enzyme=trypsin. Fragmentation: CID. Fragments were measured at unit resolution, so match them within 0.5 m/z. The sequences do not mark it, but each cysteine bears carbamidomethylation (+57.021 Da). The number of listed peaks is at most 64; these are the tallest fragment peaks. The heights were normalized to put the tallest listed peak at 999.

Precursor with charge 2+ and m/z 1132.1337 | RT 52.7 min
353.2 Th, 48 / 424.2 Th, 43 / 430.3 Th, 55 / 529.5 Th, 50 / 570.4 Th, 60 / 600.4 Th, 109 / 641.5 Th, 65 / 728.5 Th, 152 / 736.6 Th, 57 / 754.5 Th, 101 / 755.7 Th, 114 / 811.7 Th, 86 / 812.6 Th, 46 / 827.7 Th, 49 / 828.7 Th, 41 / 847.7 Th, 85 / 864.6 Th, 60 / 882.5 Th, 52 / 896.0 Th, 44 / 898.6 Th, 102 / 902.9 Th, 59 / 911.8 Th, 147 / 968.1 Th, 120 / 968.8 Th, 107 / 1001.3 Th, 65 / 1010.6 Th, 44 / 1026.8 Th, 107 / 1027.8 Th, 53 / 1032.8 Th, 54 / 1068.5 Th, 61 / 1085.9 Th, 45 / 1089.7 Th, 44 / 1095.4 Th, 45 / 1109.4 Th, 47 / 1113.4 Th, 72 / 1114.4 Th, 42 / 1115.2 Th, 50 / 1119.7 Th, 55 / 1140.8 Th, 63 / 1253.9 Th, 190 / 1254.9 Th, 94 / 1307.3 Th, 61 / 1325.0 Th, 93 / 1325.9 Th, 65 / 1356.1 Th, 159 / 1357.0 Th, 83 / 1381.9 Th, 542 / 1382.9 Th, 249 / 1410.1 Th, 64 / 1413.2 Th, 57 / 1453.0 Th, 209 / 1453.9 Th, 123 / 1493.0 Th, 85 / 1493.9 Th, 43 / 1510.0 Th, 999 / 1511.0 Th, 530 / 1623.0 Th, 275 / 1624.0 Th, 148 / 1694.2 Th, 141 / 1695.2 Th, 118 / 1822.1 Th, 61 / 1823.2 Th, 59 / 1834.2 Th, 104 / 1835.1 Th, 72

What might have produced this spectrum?
#1 GAAEIQAIGAGALNQAVKAVAIAR | high

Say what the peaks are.
b5-H2O = 424.2, y4 = 430.3, y5 = 529.5, b6 = 570.4, y6 = 600.4, b7 = 641.5, y7 = 728.5, b8-H2O = 736.6, b8 = 754.5, y16++ = 755.7, b9 = 811.7, b9 isotope = 812.6, y8 = 827.7, y18++ = 847.7, b10-H2O = 864.6, b10 = 882.5, y9 = 898.6, y19++ = 911.8, y20++ = 968.1, b12 = 1010.6, y10 = 1026.8, y10 isotope = 1027.8, y21++ = 1032.8, y22++ = 1068.5, y11 = 1140.8, y12 = 1253.9, y12 isotope = 1254.9, y13 = 1325.0, y13 isotope = 1325.9, y14 = 1381.9, y14 isotope = 1382.9, y15 = 1453.0, y15 isotope = 1453.9, y16-NH3 = 1493.0, y16-NH3 isotope = 1493.9, y16 = 1510.0, y16 isotope = 1511.0, y17 = 1623.0, y17 isotope = 1624.0, y18 = 1694.2, y18 isotope = 1695.2, y19 = 1822.1, y19 isotope = 1823.2, b20 = 1834.2, b20 isotope = 1835.1

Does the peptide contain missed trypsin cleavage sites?
1 missed, following K18.

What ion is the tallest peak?
The peak at m/z 1510.0 comes from y16, that is, the last 16 residues (GAGALNQAVKAVAIAR), charge 1+.

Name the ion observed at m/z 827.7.
m/z 827.7: y8, the last 8 residues (VKAVAIAR), charge 1+.